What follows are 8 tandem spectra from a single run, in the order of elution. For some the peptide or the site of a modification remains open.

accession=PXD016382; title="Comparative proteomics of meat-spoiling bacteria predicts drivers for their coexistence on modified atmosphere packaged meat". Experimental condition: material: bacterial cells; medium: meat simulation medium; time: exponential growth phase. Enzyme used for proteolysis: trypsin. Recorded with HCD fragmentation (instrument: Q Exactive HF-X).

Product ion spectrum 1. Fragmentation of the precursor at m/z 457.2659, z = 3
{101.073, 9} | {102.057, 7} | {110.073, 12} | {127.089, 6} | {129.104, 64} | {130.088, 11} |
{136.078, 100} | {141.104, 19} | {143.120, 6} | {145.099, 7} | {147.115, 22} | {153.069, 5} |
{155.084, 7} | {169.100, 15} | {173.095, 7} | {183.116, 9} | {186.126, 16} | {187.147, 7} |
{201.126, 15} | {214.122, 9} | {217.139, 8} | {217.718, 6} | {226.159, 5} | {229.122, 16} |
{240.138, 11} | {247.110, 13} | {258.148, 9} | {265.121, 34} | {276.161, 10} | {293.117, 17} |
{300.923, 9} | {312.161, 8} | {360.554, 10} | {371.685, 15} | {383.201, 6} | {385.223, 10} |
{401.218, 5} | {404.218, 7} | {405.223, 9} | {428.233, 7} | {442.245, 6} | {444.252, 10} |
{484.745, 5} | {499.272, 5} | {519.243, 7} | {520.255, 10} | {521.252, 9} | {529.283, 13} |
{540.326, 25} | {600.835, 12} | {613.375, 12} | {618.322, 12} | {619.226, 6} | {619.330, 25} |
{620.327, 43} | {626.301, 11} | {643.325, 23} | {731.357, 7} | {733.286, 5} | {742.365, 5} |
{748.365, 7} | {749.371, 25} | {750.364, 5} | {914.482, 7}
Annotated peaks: 147.115 [y1+ +K], 428.233 [y4+ +SGH], 529.283 [y5+ +T], 643.325 [y6+ +N], 914.482 [y9+ +ASI], 613.375 [b6+], 129.104 [y1-H2O+], 130.088 [y1-NH3+], 626.301 [y6-NH3+], 110.073 [imm. H]
Suggested sequence: LKNVASINTSGHK picked at isotope +1 [very high]
Cleavages seen: 6 of 12 | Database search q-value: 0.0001 | Observed mass: 1368.776 Da (M+1 peak)

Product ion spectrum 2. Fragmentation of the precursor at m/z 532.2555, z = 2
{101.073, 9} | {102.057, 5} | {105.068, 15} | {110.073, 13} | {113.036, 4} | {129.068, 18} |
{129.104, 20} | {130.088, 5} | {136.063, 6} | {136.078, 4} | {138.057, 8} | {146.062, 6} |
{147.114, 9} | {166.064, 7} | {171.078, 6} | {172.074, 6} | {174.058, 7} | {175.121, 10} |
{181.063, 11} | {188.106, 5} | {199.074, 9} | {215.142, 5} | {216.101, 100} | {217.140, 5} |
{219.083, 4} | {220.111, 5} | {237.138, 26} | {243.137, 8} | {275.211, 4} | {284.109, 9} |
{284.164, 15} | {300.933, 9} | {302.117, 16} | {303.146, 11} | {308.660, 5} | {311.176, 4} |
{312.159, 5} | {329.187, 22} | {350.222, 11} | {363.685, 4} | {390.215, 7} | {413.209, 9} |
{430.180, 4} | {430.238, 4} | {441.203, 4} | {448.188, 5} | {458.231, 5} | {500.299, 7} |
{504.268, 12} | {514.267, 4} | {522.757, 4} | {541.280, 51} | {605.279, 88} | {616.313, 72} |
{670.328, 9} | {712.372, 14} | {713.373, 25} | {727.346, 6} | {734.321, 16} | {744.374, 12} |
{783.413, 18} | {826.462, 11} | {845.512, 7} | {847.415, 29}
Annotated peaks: 175.121 [y1+ +R], 605.279 [y5+], 303.146 [y5++], 734.321 [y6+ +E], 847.415 [y7+ +L], 216.101 [b2+ +TN], 329.187 [b3+ +L], 458.231 [b4+ +E], 541.280 [y5-CH4SO+], 670.328 [y6-CH4SO+], 783.413 [y7-CH4SO+], 199.074 [b2-NH3+], 311.176 [b3-H2O+], 312.159 [b3-NH3+], 441.203 [b4-NH3+], 188.106 [a2+], 430.238 [a4+], 102.057 [imm. E]
Suggested sequence: TNLEPGM(ox)ER picked at isotope +1 [high]; TNLEP(ox)GMER picked at isotope +1 [very low]
Cleavages seen: 4 of 8 | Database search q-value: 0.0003 | Observed mass: 1062.496 Da (M+1 peak)

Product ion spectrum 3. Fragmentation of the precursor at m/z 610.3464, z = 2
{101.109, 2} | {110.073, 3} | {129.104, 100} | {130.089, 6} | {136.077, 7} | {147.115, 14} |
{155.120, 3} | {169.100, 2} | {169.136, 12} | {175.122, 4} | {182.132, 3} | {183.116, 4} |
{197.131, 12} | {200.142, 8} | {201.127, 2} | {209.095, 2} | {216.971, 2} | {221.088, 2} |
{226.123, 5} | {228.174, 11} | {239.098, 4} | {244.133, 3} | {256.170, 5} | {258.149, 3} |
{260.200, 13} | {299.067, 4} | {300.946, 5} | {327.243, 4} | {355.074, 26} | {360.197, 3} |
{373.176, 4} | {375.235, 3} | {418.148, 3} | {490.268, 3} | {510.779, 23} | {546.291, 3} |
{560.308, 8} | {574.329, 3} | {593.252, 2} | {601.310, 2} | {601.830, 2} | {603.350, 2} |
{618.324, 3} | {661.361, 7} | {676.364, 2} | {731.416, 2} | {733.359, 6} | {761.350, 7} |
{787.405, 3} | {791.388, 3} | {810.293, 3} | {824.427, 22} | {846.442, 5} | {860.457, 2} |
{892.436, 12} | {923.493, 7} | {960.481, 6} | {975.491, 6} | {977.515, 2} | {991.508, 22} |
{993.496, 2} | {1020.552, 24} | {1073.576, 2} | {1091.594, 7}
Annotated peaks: 147.115 [y1+ +K], 676.364 [y6+], 791.388 [y7+ +D], 892.436 [y8+ +T], 991.508 [y9+ +V], 560.308 [y10++ +K], 228.174 [b2+ +VK], 327.243 [b3+ +V], 129.104 [y1-H2O+], 130.089 [y1-NH3+], 258.149 [y2-H2O+], 101.109 [imm. K]
Suggested sequence: VKVTDETGLEK picked at isotope +1 [very high]
Cleavages seen: 6 of 10 | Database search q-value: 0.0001 | Observed mass: 1218.678 Da (M+1 peak)

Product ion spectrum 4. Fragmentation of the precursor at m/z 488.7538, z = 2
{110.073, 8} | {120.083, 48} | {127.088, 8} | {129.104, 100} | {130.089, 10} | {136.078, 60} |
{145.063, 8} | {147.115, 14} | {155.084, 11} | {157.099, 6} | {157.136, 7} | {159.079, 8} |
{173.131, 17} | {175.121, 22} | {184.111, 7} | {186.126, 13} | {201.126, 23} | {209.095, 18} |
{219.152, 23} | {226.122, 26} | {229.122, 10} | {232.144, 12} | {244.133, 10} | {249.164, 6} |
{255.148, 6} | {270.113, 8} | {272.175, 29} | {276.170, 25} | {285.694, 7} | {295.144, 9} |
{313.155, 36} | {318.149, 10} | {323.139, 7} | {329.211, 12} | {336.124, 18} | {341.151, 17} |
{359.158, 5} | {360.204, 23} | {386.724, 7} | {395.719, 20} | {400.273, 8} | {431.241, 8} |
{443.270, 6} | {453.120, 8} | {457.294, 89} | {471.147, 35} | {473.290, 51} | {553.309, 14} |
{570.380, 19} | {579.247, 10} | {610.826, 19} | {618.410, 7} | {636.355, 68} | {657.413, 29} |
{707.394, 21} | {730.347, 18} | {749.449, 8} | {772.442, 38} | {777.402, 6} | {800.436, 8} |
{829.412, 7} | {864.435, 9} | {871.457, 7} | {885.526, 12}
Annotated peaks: 175.121 [y1+ +R], 232.144 [y2+ +G], 360.204 [y3+ +Q], 473.290 [y4+ +L], 636.355 [y5+ +Y], 707.394 [y6+ +A], 395.719 [y7++ +T(-h2o)], 431.241 [y8++ +A], 270.113 [b3+ +DAT(-h2o)], 341.151 [b4+ +A], 323.139 [b4-H2O+], 159.079 [a2+], 313.155 [a4+], 226.122 [internal AT(-h2o)A], 318.149 [internal T(-h2o)AY], 136.078 [imm. Y]
Suggested sequence: DAT(-h2o)AYLQGR [moderate]; D(-h2o)ATAYLQGR [very low]
Observed mass: 975.493 Da

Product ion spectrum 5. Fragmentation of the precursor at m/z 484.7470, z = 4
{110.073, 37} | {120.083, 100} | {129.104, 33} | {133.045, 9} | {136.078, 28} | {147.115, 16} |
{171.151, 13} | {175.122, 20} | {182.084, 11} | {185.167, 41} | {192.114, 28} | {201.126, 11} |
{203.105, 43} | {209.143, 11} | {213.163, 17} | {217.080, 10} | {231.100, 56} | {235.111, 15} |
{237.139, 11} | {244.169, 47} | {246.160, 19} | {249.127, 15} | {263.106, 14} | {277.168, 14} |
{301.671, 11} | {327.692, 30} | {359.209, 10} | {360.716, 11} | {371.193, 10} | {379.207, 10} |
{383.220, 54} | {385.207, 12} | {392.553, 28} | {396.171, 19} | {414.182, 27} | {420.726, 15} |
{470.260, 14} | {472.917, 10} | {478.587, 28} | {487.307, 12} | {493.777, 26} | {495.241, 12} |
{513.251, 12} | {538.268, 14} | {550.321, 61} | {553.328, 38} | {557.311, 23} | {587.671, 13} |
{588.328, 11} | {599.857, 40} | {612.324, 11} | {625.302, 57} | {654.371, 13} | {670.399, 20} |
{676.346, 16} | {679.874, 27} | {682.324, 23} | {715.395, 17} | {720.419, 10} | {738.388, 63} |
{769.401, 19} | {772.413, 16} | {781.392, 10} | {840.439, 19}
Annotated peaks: 175.122 [y1+ +R], 359.209 [y3+ +SP], 487.307 [y4+ +K], 301.671 [y5++ +D], 493.777 [y8++ +IRD], 550.321 [y9++ +I], 599.857 [y10++ +V], 679.874 [y11++ +C(cam)], 715.395 [y12++ +A], 772.413 [y13++ +N], 263.106 [b2+ +FD], 235.111 [a2+], 120.083 [imm. F], 133.045 [imm. C(cam)]
Suggested sequence: FDENAC(cam)VIIRDDKSPR picked at isotope +1 [very high]
Cleavages seen: 11 of 15 | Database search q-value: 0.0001 | Observed mass: 1934.959 Da (M+1 peak)

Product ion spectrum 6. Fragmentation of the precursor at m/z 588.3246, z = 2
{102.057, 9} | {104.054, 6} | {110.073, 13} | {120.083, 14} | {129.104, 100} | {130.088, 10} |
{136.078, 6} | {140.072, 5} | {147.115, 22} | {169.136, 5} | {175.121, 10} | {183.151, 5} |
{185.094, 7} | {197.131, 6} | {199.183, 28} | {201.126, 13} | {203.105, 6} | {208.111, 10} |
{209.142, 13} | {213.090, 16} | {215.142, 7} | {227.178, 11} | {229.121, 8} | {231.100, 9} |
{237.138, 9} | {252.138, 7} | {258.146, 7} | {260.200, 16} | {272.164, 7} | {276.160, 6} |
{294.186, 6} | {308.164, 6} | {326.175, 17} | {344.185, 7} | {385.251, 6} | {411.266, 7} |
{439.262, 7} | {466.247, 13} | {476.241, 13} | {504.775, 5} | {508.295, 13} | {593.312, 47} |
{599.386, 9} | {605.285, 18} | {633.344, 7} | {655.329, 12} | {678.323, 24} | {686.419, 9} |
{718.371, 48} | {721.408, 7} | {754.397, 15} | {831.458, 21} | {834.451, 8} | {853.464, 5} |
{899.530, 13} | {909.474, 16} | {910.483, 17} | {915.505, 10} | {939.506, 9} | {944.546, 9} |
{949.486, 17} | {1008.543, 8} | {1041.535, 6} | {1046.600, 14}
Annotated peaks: 147.115 [y1+ +K], 276.160 [y2+ +E], 476.241 [y4+ +AE], 605.285 [y5+ +E], 718.371 [y6+ +L], 831.458 [y7+ +I], 944.546 [y8+ +L], 231.100 [b2+ +ET], 344.185 [b3+ +L], 129.104 [y1-H2O+], 130.088 [y1-NH3+], 258.146 [y2-H2O+], 213.090 [b2-H2O+], 326.175 [b3-H2O+], 439.262 [b4-H2O+], 102.057 [a1+], 203.105 [a2+]
Suggested sequence: ETLILEAEEK picked at isotope +1 [very high]
Cleavages seen: 7 of 9 | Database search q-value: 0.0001 | Observed mass: 1174.635 Da (M+1 peak)

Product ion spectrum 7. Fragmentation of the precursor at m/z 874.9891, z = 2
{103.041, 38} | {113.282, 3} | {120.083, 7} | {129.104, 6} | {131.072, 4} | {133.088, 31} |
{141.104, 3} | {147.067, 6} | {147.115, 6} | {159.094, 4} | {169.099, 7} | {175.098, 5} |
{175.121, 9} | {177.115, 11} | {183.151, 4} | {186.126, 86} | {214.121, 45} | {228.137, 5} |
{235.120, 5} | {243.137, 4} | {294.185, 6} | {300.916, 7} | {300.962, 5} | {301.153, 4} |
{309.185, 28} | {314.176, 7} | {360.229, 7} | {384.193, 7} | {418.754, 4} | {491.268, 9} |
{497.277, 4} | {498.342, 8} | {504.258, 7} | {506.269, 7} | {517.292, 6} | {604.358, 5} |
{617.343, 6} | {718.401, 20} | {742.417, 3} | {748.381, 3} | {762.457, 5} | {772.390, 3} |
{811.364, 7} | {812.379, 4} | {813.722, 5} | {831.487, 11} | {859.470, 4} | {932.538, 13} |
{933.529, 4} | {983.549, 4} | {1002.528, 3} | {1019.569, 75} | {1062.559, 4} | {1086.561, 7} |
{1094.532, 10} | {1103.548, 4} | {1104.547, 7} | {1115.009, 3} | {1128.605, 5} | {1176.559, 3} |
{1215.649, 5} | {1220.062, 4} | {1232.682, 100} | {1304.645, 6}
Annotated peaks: 147.115 [y1+ +K], 360.229 [y3+ +NV], 491.268 [y4+ +M], 604.358 [y5+ +L], 718.401 [y6+ +N], 831.487 [y7+ +I], 932.538 [y8+ +T], 1019.569 [y9+ +S], 1232.682 [y11+ +NV], 301.153 [b3+ +NSV], 129.104 [y1-H2O+], 1215.649 [y11-NH3+]
Suggested sequence: NSVSKNVSTINLMNVK picked at isotope +1 [high]; NVSSKNVSTINLMNVK picked at isotope +1 [very low]
Cleavages seen: 10 of 15 | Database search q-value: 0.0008 | Observed mass: 1747.964 Da (M+1 peak)

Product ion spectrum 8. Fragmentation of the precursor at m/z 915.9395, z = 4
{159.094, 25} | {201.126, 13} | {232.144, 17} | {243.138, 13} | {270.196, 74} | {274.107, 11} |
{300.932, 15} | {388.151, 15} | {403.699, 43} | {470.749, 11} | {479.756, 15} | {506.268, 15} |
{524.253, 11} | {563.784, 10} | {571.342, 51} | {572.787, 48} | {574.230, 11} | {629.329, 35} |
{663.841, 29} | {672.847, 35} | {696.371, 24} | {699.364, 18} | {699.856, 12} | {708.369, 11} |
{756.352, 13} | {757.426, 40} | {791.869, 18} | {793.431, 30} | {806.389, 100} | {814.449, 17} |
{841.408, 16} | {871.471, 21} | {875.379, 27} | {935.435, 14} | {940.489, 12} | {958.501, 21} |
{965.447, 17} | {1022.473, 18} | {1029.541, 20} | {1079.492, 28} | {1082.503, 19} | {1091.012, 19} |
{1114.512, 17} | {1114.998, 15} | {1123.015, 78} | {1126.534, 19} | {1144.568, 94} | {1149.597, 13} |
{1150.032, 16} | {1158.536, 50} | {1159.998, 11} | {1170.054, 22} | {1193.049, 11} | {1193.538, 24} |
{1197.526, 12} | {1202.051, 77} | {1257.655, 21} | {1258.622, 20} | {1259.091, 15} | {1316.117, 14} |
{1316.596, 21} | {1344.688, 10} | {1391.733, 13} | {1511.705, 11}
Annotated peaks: 232.144 [y2+ +GR], 524.253 [y4+ +YE], 806.389 [y7+ +PGQ], 403.699 [y7++], 935.435 [y8+ +E], 1082.503 [y9+ +F], 1197.526 [y10+ +D], 1511.705 [y13+ +GEK], 756.352 [y13++], 791.869 [y14++ +A], 841.408 [y15++ +V], 965.447 [y17++ +TM(ox)], 1022.473 [y18++ +N], 1079.492 [y19++ +N], 1123.015 [y20++ +S], 1158.536 [y21++ +A], 1202.051 [y22++ +S], 1316.117 [y24++ +DL], 270.196 [b2+ +RL], 571.342 [b5+ +PGF], 757.426 [b6+ +W], 814.449 [b7+ +G], 871.471 [b8+ +G], 958.501 [b9+ +S], 479.756 [b9++], 1029.541 [b10+ +A], 1144.568 [b11+ +D], 572.787 [b11++], 1257.655 [b12+ +L], 629.329 [b12++], 1344.688 [b13+ +S], 672.847 [b13++], 708.369 [b14++ +A], 1091.012 [y20-CH4SO++], 1126.534 [y21-CH4SO++], 1170.054 [y22-CH4SO++], 1193.049 [y22-H2O++], 1193.538 [y22-NH3++], 940.489 [b9-H2O+], 470.749 [b9-H2O++], 506.268 [b10-H2O++], 563.784 [b11-H2O++], 663.841 [b13-H2O++], 699.364 [b14-H2O++], 699.856 [b14-NH3++], 201.126 [internal LS], 274.107 [internal SAD], 159.094 [imm. W]
Suggested sequence: RLPGFWGGSADLSASNNTM(ox)VAGEKDFEPGQYEGR picked at isotope +1 [very high]
Cleavages seen: 23 of 33 | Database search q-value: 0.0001 | Observed mass: 3659.729 Da (M+1 peak)